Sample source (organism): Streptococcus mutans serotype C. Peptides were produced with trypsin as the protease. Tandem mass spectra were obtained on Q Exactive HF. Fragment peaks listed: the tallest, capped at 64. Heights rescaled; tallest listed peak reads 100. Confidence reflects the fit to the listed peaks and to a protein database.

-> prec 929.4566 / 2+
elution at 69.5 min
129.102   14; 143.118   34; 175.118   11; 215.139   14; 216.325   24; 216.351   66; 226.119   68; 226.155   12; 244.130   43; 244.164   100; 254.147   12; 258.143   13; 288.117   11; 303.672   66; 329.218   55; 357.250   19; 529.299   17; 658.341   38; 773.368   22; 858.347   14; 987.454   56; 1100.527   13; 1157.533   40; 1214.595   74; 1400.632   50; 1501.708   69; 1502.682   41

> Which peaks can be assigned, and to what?
y2 = 244.164 | y3 = 357.250 | y5 = 529.299 | y6 = 658.341 | y7 = 773.368 | y9 = 987.454 | y10 = 1100.527 | y12 = 1214.595 | y14 = 1400.632 | y15 = 1501.708 | b3 = 244.130 | y1-H2O = 129.102 | y2-H2O = 226.155 | b3-H2O = 226.119 | internal-IT = 215.139 | internal-SGI = 258.143 | internal-TGE = 288.117

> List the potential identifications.
VSGITGEGGIDVDEGDIPK 0.99